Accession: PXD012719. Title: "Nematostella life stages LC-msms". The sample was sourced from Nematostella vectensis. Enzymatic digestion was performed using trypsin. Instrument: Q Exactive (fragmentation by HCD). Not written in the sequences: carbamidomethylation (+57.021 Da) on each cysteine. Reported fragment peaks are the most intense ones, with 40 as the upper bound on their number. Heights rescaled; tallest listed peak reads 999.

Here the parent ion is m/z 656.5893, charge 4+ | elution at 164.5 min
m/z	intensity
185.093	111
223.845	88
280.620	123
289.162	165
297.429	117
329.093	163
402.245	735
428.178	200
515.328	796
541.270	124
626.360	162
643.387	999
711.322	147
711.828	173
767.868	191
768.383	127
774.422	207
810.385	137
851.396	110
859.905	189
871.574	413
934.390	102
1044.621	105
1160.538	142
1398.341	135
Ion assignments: 289.16 -> y2 +NR, 402.25 -> y3 +L, 515.33 -> y4 +L, 643.39 -> y5 +Q, 774.42 -> y6 +M, 185.09 -> b2 +SP, 428.18 -> b4 +NE, 541.27 -> b5 +I, 768.38 -> b7 +LN, 711.32 -> b12 2+, 767.87 -> b13 2+ +L, 626.36 -> y5-NH3, 859.91 -> b15-H2O 2+, 711.83 -> b12 2+ isotope
Leading candidate: SPNEILNEWSHNLTTLMQLLNR (very strong)
Molecular formula: C114H183N33O36S | Precursor mass error: +2.2 ppm | Explained intensity: 73% | Bond coverage: 11 of 21 | Order taken from the database: S1-P2, N3-E4, L6-N7, E8-N12, T14-L16, N21-R22